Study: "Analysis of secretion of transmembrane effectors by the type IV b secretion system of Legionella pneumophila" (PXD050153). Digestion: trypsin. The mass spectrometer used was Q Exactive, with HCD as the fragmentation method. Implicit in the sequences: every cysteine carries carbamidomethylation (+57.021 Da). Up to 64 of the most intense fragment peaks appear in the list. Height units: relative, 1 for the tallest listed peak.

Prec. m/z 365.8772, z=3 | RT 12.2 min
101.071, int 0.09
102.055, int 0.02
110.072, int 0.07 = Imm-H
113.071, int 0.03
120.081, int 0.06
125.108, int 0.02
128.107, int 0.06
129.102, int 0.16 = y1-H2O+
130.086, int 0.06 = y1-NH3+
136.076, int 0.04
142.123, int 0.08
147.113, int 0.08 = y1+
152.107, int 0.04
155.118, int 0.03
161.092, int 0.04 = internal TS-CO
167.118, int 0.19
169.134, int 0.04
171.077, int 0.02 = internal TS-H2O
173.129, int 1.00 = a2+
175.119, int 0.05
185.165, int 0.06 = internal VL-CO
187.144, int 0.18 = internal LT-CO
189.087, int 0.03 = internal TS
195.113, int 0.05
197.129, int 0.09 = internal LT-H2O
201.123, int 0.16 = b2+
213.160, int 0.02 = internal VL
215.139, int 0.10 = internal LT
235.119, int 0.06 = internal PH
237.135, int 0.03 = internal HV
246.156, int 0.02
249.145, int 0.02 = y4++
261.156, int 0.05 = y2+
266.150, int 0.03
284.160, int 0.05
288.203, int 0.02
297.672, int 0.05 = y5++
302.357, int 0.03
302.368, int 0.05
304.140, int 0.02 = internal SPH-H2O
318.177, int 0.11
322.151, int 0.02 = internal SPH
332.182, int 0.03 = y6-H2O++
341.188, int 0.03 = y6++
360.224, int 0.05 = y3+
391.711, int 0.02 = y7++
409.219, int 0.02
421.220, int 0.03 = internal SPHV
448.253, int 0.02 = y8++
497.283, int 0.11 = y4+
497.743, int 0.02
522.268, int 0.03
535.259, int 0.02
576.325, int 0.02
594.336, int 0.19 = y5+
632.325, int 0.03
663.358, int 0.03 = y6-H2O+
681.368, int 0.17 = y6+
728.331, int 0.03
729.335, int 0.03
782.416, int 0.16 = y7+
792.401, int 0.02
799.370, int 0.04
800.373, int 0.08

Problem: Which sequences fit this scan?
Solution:
1) TVLTSPHVNK (confidence 99%)